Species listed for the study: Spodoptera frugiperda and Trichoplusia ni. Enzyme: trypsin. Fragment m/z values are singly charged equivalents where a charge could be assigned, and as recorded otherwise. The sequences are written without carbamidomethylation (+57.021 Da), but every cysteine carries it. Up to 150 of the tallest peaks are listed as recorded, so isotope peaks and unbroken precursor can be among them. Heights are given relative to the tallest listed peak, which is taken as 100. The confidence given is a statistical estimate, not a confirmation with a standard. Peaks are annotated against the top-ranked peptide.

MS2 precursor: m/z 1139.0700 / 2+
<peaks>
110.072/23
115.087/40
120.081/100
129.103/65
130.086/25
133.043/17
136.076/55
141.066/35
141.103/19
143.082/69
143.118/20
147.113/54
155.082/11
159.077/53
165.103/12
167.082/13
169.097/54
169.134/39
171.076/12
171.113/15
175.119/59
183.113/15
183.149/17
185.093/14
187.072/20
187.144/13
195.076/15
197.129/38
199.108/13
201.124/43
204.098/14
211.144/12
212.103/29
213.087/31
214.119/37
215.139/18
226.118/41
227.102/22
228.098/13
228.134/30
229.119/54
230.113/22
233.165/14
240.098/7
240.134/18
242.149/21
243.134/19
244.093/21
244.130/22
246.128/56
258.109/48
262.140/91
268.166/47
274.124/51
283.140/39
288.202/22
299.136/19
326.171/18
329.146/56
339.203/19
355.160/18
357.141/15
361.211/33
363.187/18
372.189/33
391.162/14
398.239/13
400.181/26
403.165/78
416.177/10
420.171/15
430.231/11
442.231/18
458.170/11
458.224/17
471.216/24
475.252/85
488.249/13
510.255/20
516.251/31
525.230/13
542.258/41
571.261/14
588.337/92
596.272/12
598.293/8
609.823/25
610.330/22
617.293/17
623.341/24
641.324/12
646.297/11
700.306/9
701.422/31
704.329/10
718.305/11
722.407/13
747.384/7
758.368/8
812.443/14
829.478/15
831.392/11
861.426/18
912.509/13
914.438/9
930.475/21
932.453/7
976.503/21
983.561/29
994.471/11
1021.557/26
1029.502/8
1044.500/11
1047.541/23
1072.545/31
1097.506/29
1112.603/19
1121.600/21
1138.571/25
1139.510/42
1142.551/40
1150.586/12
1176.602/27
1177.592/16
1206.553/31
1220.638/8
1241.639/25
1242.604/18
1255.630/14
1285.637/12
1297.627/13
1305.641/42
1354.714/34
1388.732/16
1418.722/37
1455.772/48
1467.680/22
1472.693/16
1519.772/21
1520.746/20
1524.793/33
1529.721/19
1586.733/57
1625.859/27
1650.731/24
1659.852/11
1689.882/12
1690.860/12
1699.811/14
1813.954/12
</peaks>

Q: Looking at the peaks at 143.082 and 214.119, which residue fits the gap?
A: For a gap of 71.037, the match is alanine (A), with residue mass 71.037.

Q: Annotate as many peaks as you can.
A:
147.113 → y1
262.140 → y2
361.211 → y3
475.252 → y4
588.337 → y5
701.422 → y6
829.478 → y7
976.503 → y8
1047.541 → y9
1176.602 → y10
1305.641 → y11
1418.722 → y12
1519.772 → y13
1689.882 → y15
143.082 → b2
214.119 → b3
329.146 → b4
400.181 → b5
758.368 → b9
129.103 → y1-H2O
130.086 → y1-NH3
244.130 → y2-H2O
458.224 → y4-NH3
812.443 → y7-NH3
1112.603 → y10-CH4SO
1241.639 → y11-CH4SO
1354.714 → y12-CH4SO
1455.772 → y13-CH4SO
1813.954 → y17-CH4SO
930.475 → y17-H2O^2
115.087 → a2
372.189 → a5
258.109 → int. AAN[+0.9840]
442.231 → int. LNVD

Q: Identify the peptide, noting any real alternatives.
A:
1. AAAN[+0.9840]ASTGLTLEEAM[+15.9949]QILNVDK, probability 99%